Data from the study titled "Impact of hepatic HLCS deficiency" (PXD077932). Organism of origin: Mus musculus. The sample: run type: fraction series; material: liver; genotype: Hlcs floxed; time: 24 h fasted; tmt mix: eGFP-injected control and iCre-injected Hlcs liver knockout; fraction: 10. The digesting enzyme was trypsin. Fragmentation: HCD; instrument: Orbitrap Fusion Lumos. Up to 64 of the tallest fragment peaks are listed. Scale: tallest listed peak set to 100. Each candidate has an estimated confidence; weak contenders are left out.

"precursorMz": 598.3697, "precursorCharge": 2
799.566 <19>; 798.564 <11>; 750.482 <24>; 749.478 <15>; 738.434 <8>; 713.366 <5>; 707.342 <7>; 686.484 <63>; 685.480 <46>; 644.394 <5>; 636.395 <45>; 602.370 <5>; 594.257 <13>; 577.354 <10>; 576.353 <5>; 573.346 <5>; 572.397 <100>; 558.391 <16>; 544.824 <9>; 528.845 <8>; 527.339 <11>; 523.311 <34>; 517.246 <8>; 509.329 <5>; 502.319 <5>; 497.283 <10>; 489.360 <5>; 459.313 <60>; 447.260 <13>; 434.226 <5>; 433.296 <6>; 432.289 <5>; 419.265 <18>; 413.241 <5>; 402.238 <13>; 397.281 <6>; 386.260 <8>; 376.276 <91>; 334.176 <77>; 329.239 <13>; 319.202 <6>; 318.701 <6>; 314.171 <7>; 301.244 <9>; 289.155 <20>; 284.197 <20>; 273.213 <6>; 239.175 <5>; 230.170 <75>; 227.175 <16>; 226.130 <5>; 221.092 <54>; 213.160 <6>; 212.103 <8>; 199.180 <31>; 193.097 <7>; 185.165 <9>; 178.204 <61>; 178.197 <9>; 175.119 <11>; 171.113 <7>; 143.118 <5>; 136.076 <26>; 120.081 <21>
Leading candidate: YGLLILM[Oxidation]K[TMT6plex] - 0.99
PTMs: oxidation on M7 and a TMT 6/10/11-plex tag on K8 | Chemical formula: C54[13C]4H99N10[15N]O13S | Precursor error: -0.1 ppm | Matched intensity: 56% | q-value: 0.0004 | Organism: Mus musculus | Stretches of unproven order: Y1-G2
Matched peaks:
- 572.40: y3-CH4SO
- 376.28: y1
- 334.18: b3
- 230.17: cleaved tag
- 459.31: y2-CH4SO
- 221.09: b2
- 685.48: y4-CH4SO
- 636.40: y3
- 523.31: y2
- 136.08: immonium Y
- 284.20: GLL internal
- 419.27: a4
- 749.48: y4
- 447.26: b4
- 798.56: y5-CH4SO
- 193.10: a2
- 397.28: GLLI internal